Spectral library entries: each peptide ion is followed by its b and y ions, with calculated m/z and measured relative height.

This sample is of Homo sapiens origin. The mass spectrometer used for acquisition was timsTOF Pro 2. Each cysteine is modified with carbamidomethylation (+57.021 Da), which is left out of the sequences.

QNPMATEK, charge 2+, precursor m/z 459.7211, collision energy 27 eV
m/z 243.109 intensiteit 0.797 b2
m/z 377.203 intensiteit 0.646 y3
m/z 448.240 intensiteit 1.000 y4
m/z 579.281 intensiteit 0.886 y5
m/z 676.333 intensiteit 0.797 y6

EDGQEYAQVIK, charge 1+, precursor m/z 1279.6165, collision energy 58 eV
m/z 359.265 intensiteit 0.500 y3
m/z 430.157 intensiteit 0.438 b4
m/z 487.324 intensiteit 0.625 y4
m/z 558.361 intensiteit 0.229 y5
m/z 559.199 intensiteit 1.000 b5
m/z 721.424 intensiteit 0.208 y6
m/z 722.263 intensiteit 0.604 b6
m/z 793.300 intensiteit 0.229 b7
m/z 850.467 intensiteit 0.438 y7
m/z 921.358 intensiteit 0.229 b8
m/z 978.525 intensiteit 0.542 y8
m/z 1020.427 intensiteit 0.208 b9
m/z 1035.547 intensiteit 0.250 y9
m/z 1133.511 intensiteit 0.646 b10

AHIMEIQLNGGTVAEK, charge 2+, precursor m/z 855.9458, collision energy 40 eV
m/z 209.103 intensiteit 0.655 b2
m/z 322.187 intensiteit 0.764 b3
m/z 347.193 intensiteit 0.727 y3
m/z 453.228 intensiteit 0.709 b4
m/z 582.270 intensiteit 0.600 b5
m/z 695.354 intensiteit 0.836 b6
m/z 823.413 intensiteit 1.000 b7
m/z 888.479 intensiteit 0.436 y9
m/z 1016.537 intensiteit 0.854 y10
m/z 1258.664 intensiteit 0.455 y12

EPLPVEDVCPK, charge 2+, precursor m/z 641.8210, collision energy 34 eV
m/z 244.166 intensiteit 0.602 y2
m/z 340.187 intensiteit 0.500 b3
m/z 404.196 intensiteit 1.000 y3
m/z 503.265 intensiteit 0.557 y4
m/z 618.292 intensiteit 0.705 y5
m/z 747.334 intensiteit 0.364 y6
m/z 846.403 intensiteit 0.330 y7
m/z 879.446 intensiteit 0.489 b8
m/z 943.455 intensiteit 1.000 y8
m/z 1039.476 intensiteit 0.284 b9
m/z 1056.539 intensiteit 0.273 y9

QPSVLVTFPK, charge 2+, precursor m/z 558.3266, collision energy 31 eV
m/z 244.166 intensiteit 0.833 y2
m/z 313.151 intensiteit 0.412 b3
m/z 391.234 intensiteit 0.539 y3
m/z 492.282 intensiteit 0.637 y4
m/z 525.303 intensiteit 0.304 b5
m/z 591.350 intensiteit 0.735 y5
m/z 624.372 intensiteit 0.118 b6
m/z 704.434 intensiteit 1.000 y6
m/z 803.503 intensiteit 0.490 y7
m/z 872.488 intensiteit 0.431 b8
m/z 890.535 intensiteit 0.382 y8
m/z 969.540 intensiteit 0.118 b9
m/z 987.587 intensiteit 0.098 y9

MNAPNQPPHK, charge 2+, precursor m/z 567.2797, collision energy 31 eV
m/z 246.091 intensiteit 0.291 b2
m/z 317.128 intensiteit 0.826 b3
m/z 381.224 intensiteit 0.640 y3
m/z 478.277 intensiteit 0.721 y4
m/z 606.336 intensiteit 0.546 y5
m/z 656.282 intensiteit 0.302 b6
m/z 720.379 intensiteit 0.546 y6
m/z 817.432 intensiteit 1.000 y7
m/z 888.469 intensiteit 0.128 y8
m/z 1002.512 intensiteit 0.128 y9

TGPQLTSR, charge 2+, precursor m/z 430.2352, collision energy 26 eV
m/z 363.199 intensiteit 0.395 y3
m/z 384.188 intensiteit 0.151 b4
m/z 476.283 intensiteit 0.151 y4
m/z 604.341 intensiteit 0.942 y5
m/z 701.394 intensiteit 1.000 y6
m/z 758.416 intensiteit 0.465 y7

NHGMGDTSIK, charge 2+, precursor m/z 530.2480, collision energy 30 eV
m/z 252.109 intensiteit 0.254 b2
m/z 309.131 intensiteit 0.182 b3
m/z 347.229 intensiteit 0.103 y3
m/z 440.171 intensiteit 0.171 b4
m/z 448.277 intensiteit 0.214 y4
m/z 497.193 intensiteit 0.182 b5
m/z 612.219 intensiteit 0.198 b6
m/z 620.325 intensiteit 0.044 y6
m/z 713.267 intensiteit 0.107 b7
m/z 751.365 intensiteit 0.175 y7
m/z 800.299 intensiteit 0.175 b8
m/z 808.387 intensiteit 1.000 y8
m/z 913.383 intensiteit 0.242 b9

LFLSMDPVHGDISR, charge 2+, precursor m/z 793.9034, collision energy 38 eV
m/z 261.160 intensiteit 1.000 b2
m/z 374.244 intensiteit 0.395 b3
m/z 375.235 intensiteit 0.403 y3
m/z 461.276 intensiteit 0.328 b4
m/z 490.262 intensiteit 0.361 y4
m/z 547.283 intensiteit 0.269 y5
m/z 592.316 intensiteit 0.193 b5
m/z 684.342 intensiteit 0.193 y6
m/z 707.343 intensiteit 0.328 b6
m/z 783.411 intensiteit 0.193 y7
m/z 880.464 intensiteit 0.386 y8
m/z 995.490 intensiteit 0.210 y9
m/z 1040.523 intensiteit 0.092 b9
m/z 1097.545 intensiteit 0.168 b10
m/z 1126.531 intensiteit 0.202 y10
m/z 1213.563 intensiteit 0.378 y11
m/z 1326.647 intensiteit 0.193 y12